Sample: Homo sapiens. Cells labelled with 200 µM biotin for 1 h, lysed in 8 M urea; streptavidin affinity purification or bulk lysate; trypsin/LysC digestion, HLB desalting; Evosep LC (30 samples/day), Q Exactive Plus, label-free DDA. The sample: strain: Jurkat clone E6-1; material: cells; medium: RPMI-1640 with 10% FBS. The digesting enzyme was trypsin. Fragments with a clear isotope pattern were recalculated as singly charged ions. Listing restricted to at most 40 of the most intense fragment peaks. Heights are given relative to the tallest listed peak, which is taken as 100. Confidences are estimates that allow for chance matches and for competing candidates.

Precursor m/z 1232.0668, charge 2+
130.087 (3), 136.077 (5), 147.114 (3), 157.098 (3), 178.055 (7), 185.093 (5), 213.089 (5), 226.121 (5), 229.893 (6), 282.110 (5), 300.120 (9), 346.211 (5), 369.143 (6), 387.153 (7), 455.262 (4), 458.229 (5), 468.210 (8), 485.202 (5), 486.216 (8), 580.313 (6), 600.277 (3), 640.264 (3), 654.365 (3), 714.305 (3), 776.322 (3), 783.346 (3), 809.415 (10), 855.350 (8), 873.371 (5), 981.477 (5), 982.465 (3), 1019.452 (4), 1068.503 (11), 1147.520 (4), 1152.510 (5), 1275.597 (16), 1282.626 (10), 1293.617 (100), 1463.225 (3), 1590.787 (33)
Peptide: SPDSVNGSEPSIPQSGDTQSFAQK
ID confidence: very strong
Lower-ranked matches: -
Molecular formula: C102H159N29O42; Monoisotopic mass: 2462.1197 Da; Intensity explained: 77%; Backbone bonds with an ion: 11 of 23; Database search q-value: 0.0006; Protein: Isoform 5 of Golgin subfamily A member 4 (GOLGA4, Q13439-5); Residues: 63-86; Neutral mass: 2462.119 Da; Order not fixed by the main ion series: S1-P2, V5-E9, P10-I12, P13-Q14, G16-D17, T18-Q19, S20-F21, A22-Q23
Labelled peaks: 130.09 y1-NH3, 147.11 y1, 157.10 a2, 185.09 b2, 213.09 internal PD, 226.12 internal PQ, 282.11 b3-H2O, 300.12 b3, 346.21 y3, 369.14 b4-H2O, 387.15 b4, 468.21 b5-H2O, 485.20 internal PQSGD, 580.31 y5, 640.26 b7-NH3, 809.42 y7, 855.35 b9-H2O, 873.37 b9, 981.48 y9, 1068.50 y10, 1275.60 y12-H2O, 1293.62 y12, 1590.79 y15